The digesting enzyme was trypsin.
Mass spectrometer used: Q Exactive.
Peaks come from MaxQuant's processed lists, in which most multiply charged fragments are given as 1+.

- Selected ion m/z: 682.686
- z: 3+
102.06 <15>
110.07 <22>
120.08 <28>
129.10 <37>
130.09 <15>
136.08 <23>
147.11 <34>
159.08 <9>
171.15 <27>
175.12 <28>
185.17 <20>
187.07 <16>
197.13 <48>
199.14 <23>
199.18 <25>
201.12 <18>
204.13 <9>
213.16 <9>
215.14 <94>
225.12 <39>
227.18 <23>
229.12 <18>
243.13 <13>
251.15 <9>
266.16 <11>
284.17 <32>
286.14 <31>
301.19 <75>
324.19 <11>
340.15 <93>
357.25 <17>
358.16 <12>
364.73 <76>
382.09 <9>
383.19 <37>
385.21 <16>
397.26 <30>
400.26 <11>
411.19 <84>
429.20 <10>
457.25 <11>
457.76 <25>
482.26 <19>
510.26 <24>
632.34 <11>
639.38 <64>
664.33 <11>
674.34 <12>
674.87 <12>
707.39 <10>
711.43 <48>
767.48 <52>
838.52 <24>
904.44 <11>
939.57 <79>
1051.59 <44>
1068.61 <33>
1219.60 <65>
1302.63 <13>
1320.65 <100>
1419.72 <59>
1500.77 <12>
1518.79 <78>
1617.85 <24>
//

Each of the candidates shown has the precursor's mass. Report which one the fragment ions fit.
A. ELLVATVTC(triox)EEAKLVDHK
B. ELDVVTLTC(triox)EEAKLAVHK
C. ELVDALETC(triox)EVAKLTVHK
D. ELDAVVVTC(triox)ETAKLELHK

Best fit: D

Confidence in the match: very likely, 90%
Identified fragments:
* 102.06 = a1+
* 110.07 = immonium H
* 129.10 = y1-H2O+
* 130.09 = y1-NH3+
* 147.11 = y1+
* 159.08 = DA-CO internal
* 171.15 = VV-CO internal
* 187.07 = DA internal
* 199.14 = VV internal
* 201.12 = VT internal
* 215.14 = a2+
* 225.12 = b2-H2O+
* 229.12 = LD internal
* 243.13 = b2+
* 251.15 = LH internal
* 266.16 = y2-H2O+
* 284.17 = y2+
* 286.14 = DAV internal
* 301.19 = TAK internal
* 340.15 = b3-H2O+
* 358.16 = b3+
* 382.09 = TC(triox)E internal
* 385.21 = DAVV internal
* 397.26 = y3+
* 411.19 = b4-H2O+
* 429.20 = b4+
* 510.26 = b5-H2O+
* 639.38 = y5+
* 767.48 = y6+
* 838.52 = y7+
* 939.57 = y8+
* 1068.61 = y9+
* 1219.60 = y10+
* 1302.63 = y11-H2O+
* 1320.65 = y11+
* 1419.72 = y12+
* 1500.77 = y13-H2O+
* 1518.79 = y13+
* 1617.85 = y14+